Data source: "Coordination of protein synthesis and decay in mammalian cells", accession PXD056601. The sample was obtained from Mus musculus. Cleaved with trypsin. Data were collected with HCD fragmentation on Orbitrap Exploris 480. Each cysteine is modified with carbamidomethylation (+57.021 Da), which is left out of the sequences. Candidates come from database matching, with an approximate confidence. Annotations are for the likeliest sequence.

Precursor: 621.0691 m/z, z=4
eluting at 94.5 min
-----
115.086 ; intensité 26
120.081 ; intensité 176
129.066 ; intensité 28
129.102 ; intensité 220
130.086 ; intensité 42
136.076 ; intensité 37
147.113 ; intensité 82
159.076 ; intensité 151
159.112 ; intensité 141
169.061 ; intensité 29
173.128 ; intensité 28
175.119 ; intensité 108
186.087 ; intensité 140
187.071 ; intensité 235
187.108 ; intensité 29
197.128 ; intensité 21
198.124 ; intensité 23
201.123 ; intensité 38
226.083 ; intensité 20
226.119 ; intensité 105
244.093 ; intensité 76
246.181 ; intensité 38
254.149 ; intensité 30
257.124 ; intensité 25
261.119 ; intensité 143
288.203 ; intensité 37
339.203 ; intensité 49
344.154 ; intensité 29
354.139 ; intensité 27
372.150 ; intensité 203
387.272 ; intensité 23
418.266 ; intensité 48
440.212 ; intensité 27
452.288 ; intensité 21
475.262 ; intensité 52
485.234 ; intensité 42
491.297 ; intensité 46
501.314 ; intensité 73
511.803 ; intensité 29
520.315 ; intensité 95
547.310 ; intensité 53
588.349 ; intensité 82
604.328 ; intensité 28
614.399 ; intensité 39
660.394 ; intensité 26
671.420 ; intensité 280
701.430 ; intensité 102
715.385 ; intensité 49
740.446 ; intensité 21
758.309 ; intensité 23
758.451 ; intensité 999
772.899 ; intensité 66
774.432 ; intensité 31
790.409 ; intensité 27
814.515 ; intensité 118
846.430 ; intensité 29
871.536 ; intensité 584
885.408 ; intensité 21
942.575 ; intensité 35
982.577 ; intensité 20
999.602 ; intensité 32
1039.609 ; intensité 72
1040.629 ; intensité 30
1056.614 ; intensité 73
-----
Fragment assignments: imm. F = 120.081; y1-H2O = 129.102; y1-NH3 = 130.086; imm. Y = 136.076; y1 = 147.113; y3²⁺ = 159.112; b2 = 187.108; y4-NH3²⁺ = 201.123; y2 = 246.181; y4 = 418.266; y5 = 547.310; y6 = 660.394; y13²⁺ = 715.385; y14²⁺ = 772.899; y7 = 774.432; b7 = 790.409; y15²⁺ = 846.430
Candidate: SVKPYTNFDAERDALNIETAVK, probability 0.99
PTMs: none
Calculated monoisotopic mass: 2480.2547 Da
Precursor mass error: -3.0 ppm
Cleavages seen: 11 of 21
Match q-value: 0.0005
Species: Mus musculus
Cleavage: one end was not made by the enzyme
Residues whose order the peaks leave open: S1-V2, K3-N7, A10-L15